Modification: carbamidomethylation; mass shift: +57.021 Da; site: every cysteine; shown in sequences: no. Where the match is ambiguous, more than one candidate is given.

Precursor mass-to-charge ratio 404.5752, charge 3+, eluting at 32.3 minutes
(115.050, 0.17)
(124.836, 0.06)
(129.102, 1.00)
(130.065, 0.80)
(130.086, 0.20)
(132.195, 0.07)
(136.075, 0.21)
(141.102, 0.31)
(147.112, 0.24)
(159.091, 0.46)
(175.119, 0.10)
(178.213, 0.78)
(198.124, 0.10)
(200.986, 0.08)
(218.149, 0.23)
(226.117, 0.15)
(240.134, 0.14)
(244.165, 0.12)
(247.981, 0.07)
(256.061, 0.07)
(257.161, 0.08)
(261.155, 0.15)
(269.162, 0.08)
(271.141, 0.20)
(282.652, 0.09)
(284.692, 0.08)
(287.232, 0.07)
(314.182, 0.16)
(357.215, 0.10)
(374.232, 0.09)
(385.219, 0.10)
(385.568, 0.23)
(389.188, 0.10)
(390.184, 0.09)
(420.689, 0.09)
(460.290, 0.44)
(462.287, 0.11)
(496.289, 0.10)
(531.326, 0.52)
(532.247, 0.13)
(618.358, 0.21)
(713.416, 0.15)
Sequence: KQK[GG]PELLNK (confidence 0.85); else K[GG]QKPELLNK (confidence 0.05)
Monoisotopic mass: 1210.7034 Da
Error: +0.3 ppm
Intensity explained: 25%
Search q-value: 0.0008
From protein: FACT complex subunit SPT16 (SUPT16H, Q9Y5B9)
Residues: 335-343
Stretches of unproven order: K1-Q2, P4-E5
Explained peaks (best match): 129.102: y1-H2O+; 130.086: y1-NH3+; 147.112: y1+; 240.134: b2-NH3+; 244.165: y4++; 257.161: b2+; 261.155: y2+; 357.215: y6++; 713.416: y6+

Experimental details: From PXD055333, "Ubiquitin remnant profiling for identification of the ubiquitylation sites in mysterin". Source organism: Homo sapiens. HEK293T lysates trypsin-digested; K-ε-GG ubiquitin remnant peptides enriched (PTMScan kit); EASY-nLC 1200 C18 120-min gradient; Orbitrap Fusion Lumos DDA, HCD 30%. Conditions of this sample: strain: HEK293T; material: cells; genotype: mysterin ATPase mutant (K2426A/K2775A) overexpression; extract: K-ε-GG ubiquitin remnant peptide enrichment. The sample was digested using trypsin. The instrument in this experiment was Orbitrap Fusion Lumos; ions were fragmented by HCD.